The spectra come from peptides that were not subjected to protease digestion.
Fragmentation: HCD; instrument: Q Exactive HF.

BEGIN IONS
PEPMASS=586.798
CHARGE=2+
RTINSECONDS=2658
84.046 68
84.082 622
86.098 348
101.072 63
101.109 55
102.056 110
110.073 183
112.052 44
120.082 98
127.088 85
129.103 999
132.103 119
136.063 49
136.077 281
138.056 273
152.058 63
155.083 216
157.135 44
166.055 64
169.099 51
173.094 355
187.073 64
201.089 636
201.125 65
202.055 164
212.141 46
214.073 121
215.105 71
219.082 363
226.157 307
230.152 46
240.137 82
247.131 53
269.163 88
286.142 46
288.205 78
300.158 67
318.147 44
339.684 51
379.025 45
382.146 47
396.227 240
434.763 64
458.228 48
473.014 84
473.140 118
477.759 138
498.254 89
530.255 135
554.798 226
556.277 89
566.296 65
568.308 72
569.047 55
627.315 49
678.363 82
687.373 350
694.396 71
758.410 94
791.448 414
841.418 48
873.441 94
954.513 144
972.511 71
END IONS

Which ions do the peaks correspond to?
  84.082 K-NH3 immonium
  86.098 L/I immonium
  101.109 K immonium
  132.103 y1
  136.077 Y immonium
  155.083 b2-CH4SO
  219.082 b2
  288.205 y2
  318.147 b3-CH4SO
  382.146 b3
  396.227 y6²⁺
  477.759 y7²⁺
  554.798 parent-CH4SO²⁺
  566.296 y4
  694.396 y5
  791.448 y6
  954.513 y7

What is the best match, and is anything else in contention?
AM[Oxidation]YPKYDRI, near certain, 99%

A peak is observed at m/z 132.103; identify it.
At m/z 132.103 the ion is y1, which denotes the last residue (I), charge 1+.

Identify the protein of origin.
DNA replication licensing factor MCM2 (MCM2, P49736), residues 269 to 277.